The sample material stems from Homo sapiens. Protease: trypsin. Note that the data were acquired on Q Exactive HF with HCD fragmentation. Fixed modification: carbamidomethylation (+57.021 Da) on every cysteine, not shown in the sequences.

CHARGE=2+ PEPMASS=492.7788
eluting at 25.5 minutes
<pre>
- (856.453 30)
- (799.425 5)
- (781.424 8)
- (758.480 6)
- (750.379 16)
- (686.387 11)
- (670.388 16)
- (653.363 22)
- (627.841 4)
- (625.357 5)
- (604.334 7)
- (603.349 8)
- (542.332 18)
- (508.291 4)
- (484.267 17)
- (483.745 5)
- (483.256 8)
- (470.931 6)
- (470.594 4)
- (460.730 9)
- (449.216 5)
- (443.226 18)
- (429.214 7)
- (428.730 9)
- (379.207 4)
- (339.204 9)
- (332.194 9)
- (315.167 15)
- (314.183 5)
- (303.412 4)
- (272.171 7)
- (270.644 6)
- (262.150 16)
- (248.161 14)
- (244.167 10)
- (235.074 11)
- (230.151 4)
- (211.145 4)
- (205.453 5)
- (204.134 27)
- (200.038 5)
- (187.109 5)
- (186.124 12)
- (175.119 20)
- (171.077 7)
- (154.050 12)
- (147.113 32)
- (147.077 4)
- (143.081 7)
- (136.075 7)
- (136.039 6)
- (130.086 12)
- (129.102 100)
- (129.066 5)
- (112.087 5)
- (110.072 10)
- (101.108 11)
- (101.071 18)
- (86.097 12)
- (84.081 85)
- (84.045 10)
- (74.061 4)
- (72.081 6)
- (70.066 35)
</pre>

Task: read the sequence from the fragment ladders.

The precursor at m/z 492.7788 with charge 2+ has a neutral mass of 983.543 Da.

y ladder as read from the C-terminus, with water plus a proton (19.018) as the base:
y1 147.113: +128.095 = K
y2 204.134: +57.021 = G
y3 332.194: +128.060 = Q
y5 542.332: +210.138 = tentatively L/I + P, order unknown
y? 670.388: +128.056 = tentatively Q, or A + G, order unknown
y? 799.425: +129.037 = E
y? 856.453: +57.028 = G
From the last y ion up to MH+: 128.10 = K

b series, read from the N-terminus, starting from a proton (1.007):
b2 186.124: +185.117 = tentatively G + K, order unknown
b3 315.167: +129.043 = E
b? 443.226: +128.059 = tentatively Q, or A + G, order unknown
b? 653.363: +210.137 = tentatively L/I + P, order unknown
b? 781.424: +128.061 = Q
MH+ less water exceeds the last b ion by 185.12, corresponding to tentatively G + K, order unknown

Result: KGE(128.059 Da)(210.137 Da)QGK, incomplete where a mass is shown.

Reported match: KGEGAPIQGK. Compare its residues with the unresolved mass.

- GA: calculated 128.059, observed 128.059
- PI: calculated 210.137, observed 210.137
The peptide's calculated mass is 983.540 Da.

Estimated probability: 0.99
Matched peaks:
70.066	imm(P)
84.045	imm(E-H2O)
84.081	imm(K-NH3)
86.097	imm(L/I)
101.071	imm(Q)
101.108	a1
129.102	y1-H2O
130.086	y1-NH3
147.113	y1
186.124	b2
187.109	y2-NH3
204.134	y2
270.644	b6++
314.183	y3-H2O
315.167	b3
332.194	y3
339.204	internal PIQ
428.730	y9++
443.226	b5
484.267	p-NH3++
542.332	y5
653.363	b7
670.388	y7
781.424	b8
799.425	y8
856.453	y9